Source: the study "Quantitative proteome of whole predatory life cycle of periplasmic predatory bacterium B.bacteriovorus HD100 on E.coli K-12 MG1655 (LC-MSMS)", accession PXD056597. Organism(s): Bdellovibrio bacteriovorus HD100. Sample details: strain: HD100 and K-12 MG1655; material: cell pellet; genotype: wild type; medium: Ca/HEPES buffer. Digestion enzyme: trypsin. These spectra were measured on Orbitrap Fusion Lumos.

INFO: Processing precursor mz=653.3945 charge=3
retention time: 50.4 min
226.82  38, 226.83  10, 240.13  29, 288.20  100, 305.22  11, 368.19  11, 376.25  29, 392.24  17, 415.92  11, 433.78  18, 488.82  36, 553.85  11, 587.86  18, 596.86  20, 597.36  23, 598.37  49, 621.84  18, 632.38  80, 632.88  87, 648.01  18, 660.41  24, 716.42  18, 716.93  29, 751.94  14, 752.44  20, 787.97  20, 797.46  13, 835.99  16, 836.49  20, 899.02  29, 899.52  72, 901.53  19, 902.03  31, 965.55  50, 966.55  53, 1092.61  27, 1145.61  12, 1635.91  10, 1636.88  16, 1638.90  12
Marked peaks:
  288.20 y2+
  1092.61 y10+
  433.78 b2++
  660.41 b7++
  835.99 b10++
  305.22 intact tag
  836.49 b10++ 13C
Possible peptides:
1. [TMTpro]-K[TMTpro]EPSVVAVHDLR (0.90)
Monoisotopic mass: 1957.1606 Da
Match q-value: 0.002
Source protein: Membrane protein necessary for nodulation/competitiveness (nfeD, Q6MKS8)
Protein positions: 204-215
Organism: Bdellovibrio bacteriovorus
Measured neutral mass: 1957.162 Da
Order not fixed by the main ion series: K1-E2, P3-A7, V8-D10, L11-R12